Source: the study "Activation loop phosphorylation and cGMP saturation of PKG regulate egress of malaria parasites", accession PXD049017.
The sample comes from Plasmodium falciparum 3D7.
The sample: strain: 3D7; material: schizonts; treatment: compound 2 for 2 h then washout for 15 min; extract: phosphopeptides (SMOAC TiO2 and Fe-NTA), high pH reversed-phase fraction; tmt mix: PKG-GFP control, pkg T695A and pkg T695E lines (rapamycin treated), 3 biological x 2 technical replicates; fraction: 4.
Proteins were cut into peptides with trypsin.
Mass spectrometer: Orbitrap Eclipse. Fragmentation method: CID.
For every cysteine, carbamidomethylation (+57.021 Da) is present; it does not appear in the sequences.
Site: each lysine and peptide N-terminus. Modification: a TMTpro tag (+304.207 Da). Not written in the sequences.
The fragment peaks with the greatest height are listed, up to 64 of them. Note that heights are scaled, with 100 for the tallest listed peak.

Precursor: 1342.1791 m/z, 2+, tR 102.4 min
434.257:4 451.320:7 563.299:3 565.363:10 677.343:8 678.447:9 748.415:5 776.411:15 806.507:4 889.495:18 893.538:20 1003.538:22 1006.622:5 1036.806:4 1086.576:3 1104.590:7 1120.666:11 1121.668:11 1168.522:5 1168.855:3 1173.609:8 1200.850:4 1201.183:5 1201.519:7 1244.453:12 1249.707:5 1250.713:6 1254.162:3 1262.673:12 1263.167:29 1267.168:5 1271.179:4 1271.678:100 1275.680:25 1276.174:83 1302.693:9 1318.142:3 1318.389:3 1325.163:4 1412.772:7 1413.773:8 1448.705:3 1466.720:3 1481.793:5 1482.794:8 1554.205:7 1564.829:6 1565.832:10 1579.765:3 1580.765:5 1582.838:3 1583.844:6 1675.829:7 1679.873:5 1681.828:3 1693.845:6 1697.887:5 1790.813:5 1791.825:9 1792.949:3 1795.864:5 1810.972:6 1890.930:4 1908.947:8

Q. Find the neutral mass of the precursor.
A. 2682.344 Da, i.e. (m/z − 1.00728) × 2.

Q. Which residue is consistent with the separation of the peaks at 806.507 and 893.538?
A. The peaks are 87.031 apart, matching serine (S) with residue mass 87.032.

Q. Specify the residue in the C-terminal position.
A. Lysine, written K.

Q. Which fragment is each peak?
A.
ion	m/z
y1	451.320
y2	565.363
y3	678.447
y4	806.507
y5	893.538
y6	1006.622
y7	1120.666
y8	1249.707
y9	1412.772
y10	1579.765
b1	434.257
b2	563.299
b3	677.343
b4	776.411
b5	889.495
b6	1003.538
b7	1104.590
b12	1790.813
y10-H3PO4	1481.793
y11-H3PO4	1582.838
y13-NH3	1890.930
b7-H2O	1086.576
b8-H3PO4	1173.609
a4	748.415
y7 13C	1121.668
y8 13C	1250.713
y9 13C	1413.773
y10-H3PO4 13C	1482.794
y10 13C	1580.765
b12 13C	1791.825

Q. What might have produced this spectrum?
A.
* EENVLNTS[+79.9663]YENISQLNK | confident, 99%

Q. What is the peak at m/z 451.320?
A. Peak at m/z 451.320, assigned y1: the last residue (K), charge 1+.

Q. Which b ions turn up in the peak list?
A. b1, b2, b3, b4, b5, b6, b7 and b12.

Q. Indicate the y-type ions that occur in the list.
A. y1, y2, y3, y4, y5, y6, y7, y8, y9 and y10.